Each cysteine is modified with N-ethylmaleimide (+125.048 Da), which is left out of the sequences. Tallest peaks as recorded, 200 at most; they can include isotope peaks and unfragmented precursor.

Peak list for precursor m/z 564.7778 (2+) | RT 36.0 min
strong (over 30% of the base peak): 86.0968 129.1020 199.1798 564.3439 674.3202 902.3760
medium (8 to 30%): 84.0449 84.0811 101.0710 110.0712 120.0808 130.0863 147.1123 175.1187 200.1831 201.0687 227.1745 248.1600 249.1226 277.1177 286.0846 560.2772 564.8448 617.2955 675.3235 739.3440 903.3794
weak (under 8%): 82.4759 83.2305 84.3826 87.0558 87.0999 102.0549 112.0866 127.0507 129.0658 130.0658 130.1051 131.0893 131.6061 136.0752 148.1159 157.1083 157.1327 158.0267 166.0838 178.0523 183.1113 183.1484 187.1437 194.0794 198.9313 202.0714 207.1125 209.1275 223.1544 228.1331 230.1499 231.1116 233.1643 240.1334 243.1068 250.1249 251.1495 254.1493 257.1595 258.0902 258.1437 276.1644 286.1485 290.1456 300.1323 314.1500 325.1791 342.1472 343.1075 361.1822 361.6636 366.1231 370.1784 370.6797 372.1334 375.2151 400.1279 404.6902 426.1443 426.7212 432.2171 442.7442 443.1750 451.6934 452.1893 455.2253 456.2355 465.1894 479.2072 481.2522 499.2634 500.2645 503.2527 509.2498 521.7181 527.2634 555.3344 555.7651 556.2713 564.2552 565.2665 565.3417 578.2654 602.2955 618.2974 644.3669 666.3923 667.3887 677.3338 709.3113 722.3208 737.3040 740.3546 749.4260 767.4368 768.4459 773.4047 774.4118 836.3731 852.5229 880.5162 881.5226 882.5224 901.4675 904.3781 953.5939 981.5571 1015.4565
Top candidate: LLCGGGAAADR (confidence 99%)
PTMs: only the fixed ones
Monoisotopic mass: 1127.5393 Da
Error: +1.5 ppm
Share of listed intensity explained: 50%
Organism: Rattus norvegicus
Assignments:
m/z 86.0968: imm L/I
m/z 87.0999: imm L/I isotope
m/z 101.0710: internal-GA-CO
m/z 112.0866: imm R-NH3
m/z 129.0658: internal-GA
m/z 157.1083: y1-H2O
m/z 175.1187: y1
m/z 199.1798: a2
m/z 200.1831: a2 isotope
m/z 227.1745: b2
m/z 243.1068: internal-GGGA
m/z 258.0902: internal-CG-CO
m/z 286.0846: internal-CG
m/z 290.1456: y2
m/z 314.1500: internal-LC-CO
m/z 342.1472: internal-LC
m/z 343.1075: internal-CGG
m/z 361.1822: y3
m/z 400.1279: internal-CGGG
m/z 432.2171: y4
m/z 443.1750: y9-NH3++
m/z 451.6934: y9++
m/z 455.2253: b3
m/z 503.2527: y5
m/z 555.7651: p-H2O++
m/z 556.2713: p-H2O++ isotope
m/z 560.2772: y6
m/z 617.2955: y7
m/z 618.2974: y7 isotope
m/z 674.3202: y8
m/z 675.3235: y8 isotope
m/z 902.3760: y9
m/z 903.3794: y9 isotope
m/z 904.3781: y9 2nd isotope
m/z 1015.4565: y10

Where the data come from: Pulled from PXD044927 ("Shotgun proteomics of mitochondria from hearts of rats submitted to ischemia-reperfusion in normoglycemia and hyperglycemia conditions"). Source species: Rattus norvegicus. Sample conditions: material: cardiac mitochondria; treatment: ex vivo ischemia-reperfusion; medium: hyperglycemic Krebs-Henseleit buffer. Proteins were proteolysed with trypsin. The instrument used was Q Exactive HF.